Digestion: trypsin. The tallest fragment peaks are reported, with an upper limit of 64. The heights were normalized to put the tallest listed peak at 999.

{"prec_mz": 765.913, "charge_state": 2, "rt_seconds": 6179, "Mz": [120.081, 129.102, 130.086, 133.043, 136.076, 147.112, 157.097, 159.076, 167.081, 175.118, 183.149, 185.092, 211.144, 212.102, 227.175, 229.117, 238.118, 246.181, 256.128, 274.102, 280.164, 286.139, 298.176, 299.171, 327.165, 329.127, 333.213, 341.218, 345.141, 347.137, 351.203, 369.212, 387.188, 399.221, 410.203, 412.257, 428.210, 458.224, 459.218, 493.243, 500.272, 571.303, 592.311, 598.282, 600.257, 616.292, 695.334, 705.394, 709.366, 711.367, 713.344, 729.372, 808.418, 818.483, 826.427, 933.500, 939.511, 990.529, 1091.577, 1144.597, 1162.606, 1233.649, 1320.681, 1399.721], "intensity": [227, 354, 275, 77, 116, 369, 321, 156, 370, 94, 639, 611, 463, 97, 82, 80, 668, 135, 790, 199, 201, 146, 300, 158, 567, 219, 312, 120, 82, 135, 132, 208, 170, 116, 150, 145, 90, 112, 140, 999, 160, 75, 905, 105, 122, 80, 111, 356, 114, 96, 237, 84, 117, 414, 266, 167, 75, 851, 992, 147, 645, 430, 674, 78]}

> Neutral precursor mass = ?
It is 1529.811 Da, since (m/z − 1.00728) × 2 gives that value.

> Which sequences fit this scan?
#1 LPSAATGDLIVC(cam)SVK, very high

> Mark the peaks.
- y1-H2O, 129.102
- y1-NH3, 130.086
- imm C(cam), 133.043
- y1, 147.112
- internal PS-CO, 157.097
- internal SA, 159.076
- internal PS-H2O, 167.081
- a2, 183.149
- internal PS, 185.092
- b2, 211.144
- internal LI, 227.175
- internal DL, 229.117
- internal PSA-H2O, 238.118
- y2, 246.181
- internal PSA, 256.128
- internal TGD, 274.102
- b3-H2O, 280.164
- internal GDL, 286.139
- b3, 298.176
- internal PSAA, 327.165
- internal VC(cam)S-H2O, 329.127
- y3, 333.213
- a4, 341.218
- internal ATGD, 345.141
- internal VC(cam)S, 347.137
- b4-H2O, 351.203
- b4, 369.212
- internal TGDL, 387.188
- internal GDLI, 399.221
- internal PSAAT, 428.210
- y4, 493.243
- y5, 592.311
- b8-H2O, 695.334
- y6, 705.394
- y14^2, 709.366
- b8, 713.344
- b9-H2O, 808.418
- y7, 818.483
- b9, 826.427
- y8, 933.500
- b10, 939.511
- y9, 990.529
- y10, 1091.577
- y11-H2O, 1144.597
- y11, 1162.606
- y12, 1233.649
- y13, 1320.681
- y14-H2O, 1399.721

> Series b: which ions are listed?
b2, b3, b4, b8, b9 and b10.

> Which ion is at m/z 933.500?
That peak, m/z 933.500, is y8: the last 8 residues (DLIVCSVK), charge 1+.

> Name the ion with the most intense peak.
At m/z 493.243: y4, corresponding to the last 4 residues (CSVK), charge 1+.

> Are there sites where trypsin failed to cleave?
There are none.